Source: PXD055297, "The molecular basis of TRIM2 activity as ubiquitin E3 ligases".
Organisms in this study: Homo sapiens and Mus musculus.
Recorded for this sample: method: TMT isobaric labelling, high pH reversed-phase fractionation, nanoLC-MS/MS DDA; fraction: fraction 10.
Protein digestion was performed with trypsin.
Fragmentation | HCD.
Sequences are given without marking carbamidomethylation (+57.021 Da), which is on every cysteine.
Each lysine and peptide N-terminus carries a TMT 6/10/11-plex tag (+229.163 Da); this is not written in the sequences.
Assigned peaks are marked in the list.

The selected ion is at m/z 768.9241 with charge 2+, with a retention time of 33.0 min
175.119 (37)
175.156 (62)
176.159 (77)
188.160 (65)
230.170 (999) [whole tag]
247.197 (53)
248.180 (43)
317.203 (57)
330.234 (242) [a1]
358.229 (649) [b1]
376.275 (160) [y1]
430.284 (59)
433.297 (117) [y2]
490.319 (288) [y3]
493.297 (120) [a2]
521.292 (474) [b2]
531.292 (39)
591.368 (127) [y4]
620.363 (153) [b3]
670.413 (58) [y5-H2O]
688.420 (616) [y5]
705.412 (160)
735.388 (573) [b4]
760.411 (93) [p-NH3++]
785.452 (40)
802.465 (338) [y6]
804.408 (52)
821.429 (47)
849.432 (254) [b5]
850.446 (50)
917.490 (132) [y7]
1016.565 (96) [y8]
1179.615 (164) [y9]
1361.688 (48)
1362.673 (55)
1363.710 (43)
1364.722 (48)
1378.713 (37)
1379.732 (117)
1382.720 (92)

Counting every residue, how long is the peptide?
Residues: 10.

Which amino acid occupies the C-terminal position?
Lysine [K].

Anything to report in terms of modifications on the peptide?
No, none.

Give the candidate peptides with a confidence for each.
#1 QYVDNPTGGK	99%

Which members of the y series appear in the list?
y1, y2, y3, y4, y5, y6, y7, y8 and y9.

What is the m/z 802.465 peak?
The ion at m/z 802.465 is y6, corresponding to the last 6 residues (NPTGGK), charge 1+.

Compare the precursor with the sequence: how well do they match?
We calculate m/z 768.9248, so the error is -0.8 ppm.

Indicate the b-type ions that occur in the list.
b1, b2, b3, b4 and b5.